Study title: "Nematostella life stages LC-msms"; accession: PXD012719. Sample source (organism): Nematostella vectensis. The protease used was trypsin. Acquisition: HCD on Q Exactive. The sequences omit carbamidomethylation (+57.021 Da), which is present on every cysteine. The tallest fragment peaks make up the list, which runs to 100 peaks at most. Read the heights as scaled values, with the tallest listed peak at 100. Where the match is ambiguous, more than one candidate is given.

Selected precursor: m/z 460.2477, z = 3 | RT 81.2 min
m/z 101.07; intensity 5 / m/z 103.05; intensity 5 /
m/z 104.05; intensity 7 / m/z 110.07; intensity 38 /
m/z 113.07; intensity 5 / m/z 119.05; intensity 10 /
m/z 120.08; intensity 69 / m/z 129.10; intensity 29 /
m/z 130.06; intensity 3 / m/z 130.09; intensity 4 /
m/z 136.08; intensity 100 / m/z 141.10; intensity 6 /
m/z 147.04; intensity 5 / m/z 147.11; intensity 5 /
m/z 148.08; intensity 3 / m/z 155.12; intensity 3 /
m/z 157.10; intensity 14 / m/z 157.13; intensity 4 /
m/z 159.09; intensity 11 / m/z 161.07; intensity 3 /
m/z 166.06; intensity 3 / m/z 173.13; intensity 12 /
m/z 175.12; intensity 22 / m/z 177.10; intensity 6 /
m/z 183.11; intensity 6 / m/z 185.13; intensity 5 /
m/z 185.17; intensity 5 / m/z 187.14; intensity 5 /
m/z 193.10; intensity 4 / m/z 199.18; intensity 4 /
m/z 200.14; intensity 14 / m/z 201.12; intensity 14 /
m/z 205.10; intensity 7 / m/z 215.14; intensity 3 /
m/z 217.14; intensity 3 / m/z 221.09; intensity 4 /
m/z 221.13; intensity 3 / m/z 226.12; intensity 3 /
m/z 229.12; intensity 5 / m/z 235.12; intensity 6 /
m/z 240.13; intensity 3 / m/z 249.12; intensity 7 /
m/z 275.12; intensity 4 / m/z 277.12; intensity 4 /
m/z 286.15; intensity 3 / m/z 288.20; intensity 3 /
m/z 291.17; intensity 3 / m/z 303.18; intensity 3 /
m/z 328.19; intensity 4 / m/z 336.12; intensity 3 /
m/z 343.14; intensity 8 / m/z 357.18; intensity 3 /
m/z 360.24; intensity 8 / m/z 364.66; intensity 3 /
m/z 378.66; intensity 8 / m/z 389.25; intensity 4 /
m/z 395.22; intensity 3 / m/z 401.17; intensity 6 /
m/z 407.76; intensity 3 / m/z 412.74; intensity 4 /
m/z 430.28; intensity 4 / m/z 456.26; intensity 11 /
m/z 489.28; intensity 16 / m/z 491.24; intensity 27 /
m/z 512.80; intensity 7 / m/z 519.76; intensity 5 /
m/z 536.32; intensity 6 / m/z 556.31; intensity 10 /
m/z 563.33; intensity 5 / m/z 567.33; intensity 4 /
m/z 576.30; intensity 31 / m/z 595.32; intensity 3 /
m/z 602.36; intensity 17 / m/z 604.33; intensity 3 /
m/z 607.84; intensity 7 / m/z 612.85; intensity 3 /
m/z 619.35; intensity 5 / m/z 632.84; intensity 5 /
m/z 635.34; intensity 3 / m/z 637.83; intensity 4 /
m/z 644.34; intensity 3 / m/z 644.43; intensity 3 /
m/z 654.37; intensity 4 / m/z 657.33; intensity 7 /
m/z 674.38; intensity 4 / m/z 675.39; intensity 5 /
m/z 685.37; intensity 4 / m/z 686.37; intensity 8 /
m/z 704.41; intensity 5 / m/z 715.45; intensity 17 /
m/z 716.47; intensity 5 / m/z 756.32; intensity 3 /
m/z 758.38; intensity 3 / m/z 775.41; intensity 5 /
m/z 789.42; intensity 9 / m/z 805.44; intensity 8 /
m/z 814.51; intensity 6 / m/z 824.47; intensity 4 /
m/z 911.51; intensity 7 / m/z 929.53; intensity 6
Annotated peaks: 175.12 y1; 303.18 y2; 491.24 y4; 604.33 y5; 519.76 y8^2+; 576.30 y9^2+; 632.84 y10^2+; 775.41 b6; 595.32 b5-NH3; 758.38 b6-NH3; 200.14 a2; 101.07 immonium Q; 104.05 immonium M; 136.08 immonium Y
Ranking:
  NLIRDYLGMQR: very strong, 99%
Modified residues: none
Formula: C59H99N19O17S
Monoisotopic mass: 1377.7187 Da
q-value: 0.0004
Source protein: EF-hand domain-containing protein (NEMVEDRAFT_v1g184535, A7S1I1)
Residues: 65-75
Residues whose order the peaks leave open: R4-Y6, G8-M9